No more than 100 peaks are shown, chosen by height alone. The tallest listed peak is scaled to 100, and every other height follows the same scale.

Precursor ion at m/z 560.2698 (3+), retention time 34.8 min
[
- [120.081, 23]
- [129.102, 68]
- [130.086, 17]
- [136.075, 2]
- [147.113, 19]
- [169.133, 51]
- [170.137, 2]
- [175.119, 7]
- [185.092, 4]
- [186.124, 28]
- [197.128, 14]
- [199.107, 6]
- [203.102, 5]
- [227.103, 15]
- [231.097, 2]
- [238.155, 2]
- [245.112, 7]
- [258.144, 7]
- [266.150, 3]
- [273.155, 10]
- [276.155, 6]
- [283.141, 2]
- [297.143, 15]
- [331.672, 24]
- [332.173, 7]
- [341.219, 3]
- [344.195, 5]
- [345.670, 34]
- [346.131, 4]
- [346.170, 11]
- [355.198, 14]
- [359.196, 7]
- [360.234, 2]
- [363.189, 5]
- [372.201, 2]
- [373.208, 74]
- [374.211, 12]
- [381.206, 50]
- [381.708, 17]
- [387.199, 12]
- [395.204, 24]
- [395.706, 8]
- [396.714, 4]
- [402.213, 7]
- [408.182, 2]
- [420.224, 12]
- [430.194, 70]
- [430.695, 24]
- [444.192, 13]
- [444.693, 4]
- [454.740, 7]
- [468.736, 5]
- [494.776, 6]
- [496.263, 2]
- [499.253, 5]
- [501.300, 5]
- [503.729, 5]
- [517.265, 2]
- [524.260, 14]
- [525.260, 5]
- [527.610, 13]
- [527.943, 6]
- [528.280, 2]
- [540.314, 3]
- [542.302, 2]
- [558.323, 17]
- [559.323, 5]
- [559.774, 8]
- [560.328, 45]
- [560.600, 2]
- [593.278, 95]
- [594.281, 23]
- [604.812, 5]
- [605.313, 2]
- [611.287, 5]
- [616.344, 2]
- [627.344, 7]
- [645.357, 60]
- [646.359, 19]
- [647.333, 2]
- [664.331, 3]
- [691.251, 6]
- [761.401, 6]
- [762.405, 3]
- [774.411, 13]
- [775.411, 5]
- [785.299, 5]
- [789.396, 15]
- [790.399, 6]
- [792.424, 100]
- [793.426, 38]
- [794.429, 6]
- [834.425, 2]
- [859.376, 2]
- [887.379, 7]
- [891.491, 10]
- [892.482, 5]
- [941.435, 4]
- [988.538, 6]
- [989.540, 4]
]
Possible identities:
1) TERHS(+79.97)PVFSGKPEK, 99%
Modifications: phosphorylation on S5
Error: -0.0 ppm
Protein: Ankyrin-2 (Ank2, Q8C8R3)
Species: Mus musculus
Order not shown by the fragments: T1-E2
Explained peaks: immonium F (120.081); y1-H2O (129.102); y1-NH3 (130.086); y1 (147.113); int PV-CO (169.133); int PV-CO M+1 (170.137); int GK (186.124); int PV (197.128); int PE-CO (199.107); a2 (203.102); int PE (227.103); b2 (231.097); y2-H2O (258.144); int SGK (273.155); y2 (276.155); b5-H3PO4²⁺ (297.143); int PVF (344.195); b6-H3PO4²⁺ (345.670); b5²⁺ (346.131); b6-H3PO4²⁺ M+1 (346.170); y3-H2O (355.198); y3 (373.208); y3 M+1 (374.211); b3 (387.199); b7-H3PO4²⁺ (395.204); b7-H3PO4²⁺ M+1 (395.706); int FSGK (420.224); b7²⁺ (444.192); b7²⁺ M+1 (444.693); b8-H3PO4²⁺ (468.736); y9²⁺ (494.776); a4 (496.263); y4 (501.300); b4 (524.260); b4 M+1 (525.260); prec-H3PO4³⁺ (527.610); prec-H3PO4³⁺ M+1 (527.943); prec-H3PO4³⁺ M+2 (528.280); y5-H2O (540.314); y5 (558.323); y5 M+1 (559.323); b5-H3PO4 (593.278); b5-H3PO4 M+1 (594.281); b11-H3PO4²⁺ (604.812); b11-H3PO4²⁺ M+1 (605.313); int PVFSGK (616.344); y6-H2O (627.344); y6 (645.357); y6 M+1 (646.359); b5 (691.251); y7-H2O (774.411); y7-H2O M+1 (775.411); b7-H3PO4 (789.396); b7-H3PO4 M+1 (790.399); y7 (792.424); y7 M+1 (793.426); y7 M+2 (794.429); a7 (859.376); b7 (887.379); y8 (891.491); y9 (988.538); y9 M+1 (989.540)

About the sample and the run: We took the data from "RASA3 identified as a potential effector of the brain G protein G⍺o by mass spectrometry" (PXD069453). Organism: Mus musculus. Digestion of the proteins employed trypsin. Note that the data were acquired on Q Exactive Plus with HCD fragmentation.